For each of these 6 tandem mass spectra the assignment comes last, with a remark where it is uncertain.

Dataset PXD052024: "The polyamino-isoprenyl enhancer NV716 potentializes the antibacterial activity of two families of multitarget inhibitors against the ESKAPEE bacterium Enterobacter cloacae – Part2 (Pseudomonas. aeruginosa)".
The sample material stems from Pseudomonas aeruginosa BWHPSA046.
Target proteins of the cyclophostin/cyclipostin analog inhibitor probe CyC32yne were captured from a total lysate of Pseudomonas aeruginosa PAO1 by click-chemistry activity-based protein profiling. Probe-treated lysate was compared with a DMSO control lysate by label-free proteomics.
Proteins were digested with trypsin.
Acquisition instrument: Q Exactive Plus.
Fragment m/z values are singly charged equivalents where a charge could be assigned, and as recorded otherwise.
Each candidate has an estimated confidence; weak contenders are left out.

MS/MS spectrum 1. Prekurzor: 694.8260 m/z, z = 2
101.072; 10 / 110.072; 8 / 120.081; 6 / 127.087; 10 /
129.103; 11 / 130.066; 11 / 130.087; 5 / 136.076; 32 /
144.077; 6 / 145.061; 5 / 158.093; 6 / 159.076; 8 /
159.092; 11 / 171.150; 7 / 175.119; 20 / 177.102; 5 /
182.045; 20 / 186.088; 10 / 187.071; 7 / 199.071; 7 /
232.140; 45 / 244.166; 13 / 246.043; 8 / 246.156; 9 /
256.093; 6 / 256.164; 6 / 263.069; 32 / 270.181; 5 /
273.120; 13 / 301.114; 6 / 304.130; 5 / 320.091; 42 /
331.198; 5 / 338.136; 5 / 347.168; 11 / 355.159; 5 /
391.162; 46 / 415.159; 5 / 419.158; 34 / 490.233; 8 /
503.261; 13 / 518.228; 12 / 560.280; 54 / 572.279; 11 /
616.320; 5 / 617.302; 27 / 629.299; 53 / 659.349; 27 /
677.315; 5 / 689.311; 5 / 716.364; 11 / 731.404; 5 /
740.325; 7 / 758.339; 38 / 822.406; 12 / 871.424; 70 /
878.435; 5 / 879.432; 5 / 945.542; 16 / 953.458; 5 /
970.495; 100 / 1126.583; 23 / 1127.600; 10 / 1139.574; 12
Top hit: DM[+15.9949]GVVIEGPQN[+0.9840]GR - 99%
Matched peaks: {"y_1": 175.119, "y_2": 232.140, "y_3": 347.168, "y_5": 572.279, "y_6": 629.299, "y_7": 758.339, "y_8": 871.424, "y_9": 970.495, "y_11": 1126.583, "b_2": 263.069, "b_3": 320.091, "b_4": 419.158, "b_5": 518.228, "y_1-NH3": 158.093, "y_7-H2O": 740.325, "b_2-CH4SO": 199.071, "b_3-CH4SO": 256.093, "b_4-CH4SO": 355.159, "a_4": 391.162, "a_5": 490.233, "EG-CO internal": 159.076, "EG internal": 187.071, "GVV internal": 256.164, "QN[+0.9840]G internal": 301.114, "M[+15.9949]GV internal": 304.130, "imm. Q": 101.072}

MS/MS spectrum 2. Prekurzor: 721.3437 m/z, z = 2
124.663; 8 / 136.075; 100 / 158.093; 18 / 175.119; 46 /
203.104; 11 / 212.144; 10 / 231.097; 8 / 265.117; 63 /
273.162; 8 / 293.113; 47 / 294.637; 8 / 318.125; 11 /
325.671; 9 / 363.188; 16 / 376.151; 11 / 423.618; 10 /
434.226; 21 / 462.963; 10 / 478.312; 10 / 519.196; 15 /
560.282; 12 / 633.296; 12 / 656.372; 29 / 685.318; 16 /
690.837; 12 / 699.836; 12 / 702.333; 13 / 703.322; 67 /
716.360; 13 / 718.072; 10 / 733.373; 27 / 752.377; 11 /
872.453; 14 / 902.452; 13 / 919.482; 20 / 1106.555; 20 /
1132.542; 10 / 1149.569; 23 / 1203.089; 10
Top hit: YETESVK[+43.0058]QATDK - 40%
Matched peaks: {"y_3": 363.188, "y_4": 434.226, "y_6": 733.373, "y_8": 919.482, "y_10": 1149.569, "b_2": 293.113, "y_6-NH3": 716.360, "y_8-NH3": 902.452, "y_10-NH3": 1132.542, "b_3-H2O": 376.151, "a_2": 265.117, "ET-CO internal": 203.104, "ET internal": 231.097, "imm. Y": 136.075}

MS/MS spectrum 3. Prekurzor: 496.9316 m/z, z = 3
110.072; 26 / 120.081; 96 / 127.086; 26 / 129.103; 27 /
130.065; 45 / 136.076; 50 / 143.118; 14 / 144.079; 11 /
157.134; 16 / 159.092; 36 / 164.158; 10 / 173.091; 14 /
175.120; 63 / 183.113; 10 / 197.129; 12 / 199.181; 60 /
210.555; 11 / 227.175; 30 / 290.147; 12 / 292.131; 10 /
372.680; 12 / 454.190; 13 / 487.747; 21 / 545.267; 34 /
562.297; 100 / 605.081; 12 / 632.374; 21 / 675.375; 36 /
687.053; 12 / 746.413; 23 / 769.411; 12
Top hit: LLGDGWTAITK[+43.0058]DR - 90%
Matched peaks: {"y_1": 175.120, "y_2": 290.147, "y_4": 562.297, "y_5": 675.375, "y_6": 746.413, "b_2": 227.175, "y_4-NH3": 545.267, "a_2": 199.181, "TA internal": 173.091, "imm. W": 159.092}

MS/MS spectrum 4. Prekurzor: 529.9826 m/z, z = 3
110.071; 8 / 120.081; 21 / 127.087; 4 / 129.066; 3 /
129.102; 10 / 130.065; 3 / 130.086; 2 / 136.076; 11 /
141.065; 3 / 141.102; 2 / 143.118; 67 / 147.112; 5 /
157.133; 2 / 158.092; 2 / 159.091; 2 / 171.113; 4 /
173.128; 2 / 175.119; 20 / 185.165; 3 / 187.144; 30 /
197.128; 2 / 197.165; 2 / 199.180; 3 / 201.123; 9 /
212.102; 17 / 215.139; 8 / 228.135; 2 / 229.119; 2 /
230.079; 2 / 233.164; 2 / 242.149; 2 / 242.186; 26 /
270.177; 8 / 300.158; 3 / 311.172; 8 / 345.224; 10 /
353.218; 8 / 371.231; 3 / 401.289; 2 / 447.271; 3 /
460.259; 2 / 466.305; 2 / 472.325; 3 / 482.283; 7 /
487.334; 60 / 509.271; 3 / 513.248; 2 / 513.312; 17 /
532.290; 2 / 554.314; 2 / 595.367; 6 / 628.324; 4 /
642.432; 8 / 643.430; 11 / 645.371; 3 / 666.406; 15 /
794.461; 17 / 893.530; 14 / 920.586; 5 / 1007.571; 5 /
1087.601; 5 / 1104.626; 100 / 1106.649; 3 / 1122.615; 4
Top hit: [+57.0215]-IVTIPNVQAIHGLR - 90%
Species: Pseudomonas aeruginosa
Matched peaks: {"y_1": 175.119, "y_3": 345.224, "y_4": 482.283, "y_5": 595.367, "y_6": 666.406, "y_7": 794.461, "y_8": 893.530, "y_8 2+": 447.271, "y_9": 1007.571, "y_10": 1104.626, "b_1": 171.113, "b_2": 270.177, "b_3": 371.231, "b_10": 1106.649, "y_1-NH3": 158.092, "y_10-NH3": 1087.601, "b_3-H2O": 353.218, "b_4-H2O": 466.305, "a_1": 143.118, "a_2": 242.186, "VT-CO internal": 173.128, "TI-CO internal": 187.144, "TI-H2O internal": 197.128, "VT internal": 201.123, "PN internal": 212.102, "TI internal": 215.139, "VQ internal": 228.135, "PNV internal": 311.172, "imm. H": 110.071}

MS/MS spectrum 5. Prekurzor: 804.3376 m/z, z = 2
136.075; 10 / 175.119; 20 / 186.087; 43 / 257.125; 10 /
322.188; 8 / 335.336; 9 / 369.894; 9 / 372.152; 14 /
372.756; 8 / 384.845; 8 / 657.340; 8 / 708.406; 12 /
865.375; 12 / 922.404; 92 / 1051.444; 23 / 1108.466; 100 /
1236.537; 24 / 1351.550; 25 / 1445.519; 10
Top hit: ANADQGEGD[+57.0215]QNEFR - 35%; alternatively ANADQGEGDQNE[+57.0215]FR - 35%
The fragments leave the site open.
Matched peaks under the best match: {"y_1": 175.119, "y_2": 322.188, "y_6": 865.375, "y_7": 922.404, "y_8": 1051.444, "y_9": 1108.466, "y_10": 1236.537, "y_11": 1351.550, "b_2": 186.087, "b_3": 257.125, "b_4": 372.152}

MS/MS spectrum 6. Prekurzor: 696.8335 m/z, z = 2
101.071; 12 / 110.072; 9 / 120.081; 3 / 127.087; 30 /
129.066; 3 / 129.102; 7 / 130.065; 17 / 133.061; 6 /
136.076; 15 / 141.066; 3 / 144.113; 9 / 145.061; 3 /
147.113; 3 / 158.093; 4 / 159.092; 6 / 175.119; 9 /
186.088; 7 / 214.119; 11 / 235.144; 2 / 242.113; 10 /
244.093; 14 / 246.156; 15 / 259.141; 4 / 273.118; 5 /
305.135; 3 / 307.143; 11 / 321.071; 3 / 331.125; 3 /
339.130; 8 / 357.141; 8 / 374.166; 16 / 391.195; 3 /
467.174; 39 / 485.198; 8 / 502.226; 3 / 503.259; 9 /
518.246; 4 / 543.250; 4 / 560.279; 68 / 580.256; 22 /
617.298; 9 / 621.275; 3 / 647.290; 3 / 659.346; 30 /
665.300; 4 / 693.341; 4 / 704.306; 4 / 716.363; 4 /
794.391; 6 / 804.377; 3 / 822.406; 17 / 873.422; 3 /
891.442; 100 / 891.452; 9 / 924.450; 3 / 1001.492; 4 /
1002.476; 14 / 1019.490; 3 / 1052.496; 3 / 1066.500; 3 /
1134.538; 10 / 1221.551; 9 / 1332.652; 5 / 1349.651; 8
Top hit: K[+43.0058]SDQPTLIC[+57.0215]C[+57.0215]K - 90%
Matched peaks: {"y_1": 147.113, "y_2": 307.143, "y_3": 467.174, "y_4": 580.256, "y_5": 693.341, "y_6": 794.391, "y_7": 891.442, "y_8": 1019.490, "y_9": 1134.538, "y_10": 1221.551, "b_2": 259.141, "b_3": 374.166, "b_4": 502.226, "y_1-H2O": 129.102, "y_7-H2O": 873.422, "y_8-H2O": 1001.492, "y_8-NH3": 1002.476, "b_2-NH3": 242.113, "b_3-NH3": 357.141, "b_4-NH3": 485.198, "a_1": 144.113, "DQ internal": 244.093, "C[+57.0215]C[+57.0215] internal": 321.071, "SDQ internal": 331.125, "imm. Q": 101.071}